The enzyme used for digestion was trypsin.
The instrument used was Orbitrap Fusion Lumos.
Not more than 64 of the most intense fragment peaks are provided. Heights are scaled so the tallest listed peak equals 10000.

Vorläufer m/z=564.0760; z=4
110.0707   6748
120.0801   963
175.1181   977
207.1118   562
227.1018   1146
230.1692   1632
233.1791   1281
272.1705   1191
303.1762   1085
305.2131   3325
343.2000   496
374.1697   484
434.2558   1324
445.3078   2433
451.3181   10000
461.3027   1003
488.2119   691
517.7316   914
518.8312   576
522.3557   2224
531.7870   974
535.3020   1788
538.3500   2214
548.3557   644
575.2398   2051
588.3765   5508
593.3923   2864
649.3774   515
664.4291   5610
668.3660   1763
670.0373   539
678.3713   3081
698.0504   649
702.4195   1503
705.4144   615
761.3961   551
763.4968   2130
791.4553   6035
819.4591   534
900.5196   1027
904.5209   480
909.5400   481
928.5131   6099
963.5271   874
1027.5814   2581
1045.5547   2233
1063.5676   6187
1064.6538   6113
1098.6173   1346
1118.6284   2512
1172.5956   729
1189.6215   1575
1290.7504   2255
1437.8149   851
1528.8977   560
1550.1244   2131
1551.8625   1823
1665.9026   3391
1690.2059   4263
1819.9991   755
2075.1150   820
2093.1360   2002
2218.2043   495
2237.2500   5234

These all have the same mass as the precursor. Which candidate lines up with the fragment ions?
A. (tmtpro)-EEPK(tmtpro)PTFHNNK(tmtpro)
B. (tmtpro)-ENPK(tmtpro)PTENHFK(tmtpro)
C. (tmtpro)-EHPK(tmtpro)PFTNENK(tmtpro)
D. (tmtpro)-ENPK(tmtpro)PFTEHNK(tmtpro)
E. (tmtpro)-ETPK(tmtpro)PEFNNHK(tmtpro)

E, sequence (tmtpro)-ETPK(tmtpro)PEFNNHK(tmtpro).

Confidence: 0.99
Assignments: y1 451.3181, y2 588.3765, y3 702.4195, y5 963.5271, y7 1189.6215, b1 434.2558, b2 535.3020, b4 1064.6538, b6 1290.7504, b7 1437.8149, b8 1551.8625, b9 1665.9026, y3-NH3++ 343.2000, y7-NH3 1172.5956, internal PEF 374.1697, internal PEFN 488.2119, Imm-H 110.0707, Imm-F 120.0801, intact tag 305.2131